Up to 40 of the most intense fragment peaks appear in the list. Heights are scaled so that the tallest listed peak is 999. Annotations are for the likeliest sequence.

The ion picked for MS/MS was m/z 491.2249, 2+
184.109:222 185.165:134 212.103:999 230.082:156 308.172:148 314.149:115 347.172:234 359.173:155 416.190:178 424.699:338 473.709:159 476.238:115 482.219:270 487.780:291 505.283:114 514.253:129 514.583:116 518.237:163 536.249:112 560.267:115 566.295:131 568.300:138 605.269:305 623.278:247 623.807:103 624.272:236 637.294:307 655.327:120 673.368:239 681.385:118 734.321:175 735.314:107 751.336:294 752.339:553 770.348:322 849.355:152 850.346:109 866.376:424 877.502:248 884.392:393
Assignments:
a2+	184.109
b2+	212.103
y2-H2O+	347.172
b3+	359.173
parent-H2O++	482.219
y4-H2O+	518.237
y4+	536.249
y5-H2O+	605.269
y5+	623.278
y6-H2O+	752.339
y6+	770.348
y7-H2O+	866.376
y7+	884.392
Matches:
* PNFSGNW(diox)K [85%]
* another sequence or form [15%]
Mods: dioxidation on W7 | Precursor error: +0.1 ppm | Matched intensity: 49% | Cleavages seen: 4 of 7 | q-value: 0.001 | Neutral mass: 980.435 Da

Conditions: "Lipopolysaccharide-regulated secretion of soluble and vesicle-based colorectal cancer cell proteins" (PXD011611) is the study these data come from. Material from Homo sapiens was analysed. Sample conditions: health: colorectal cancer. The digest was prepared with trypsin. The spectra come from Q Exactive, and fragmentation was by HCD.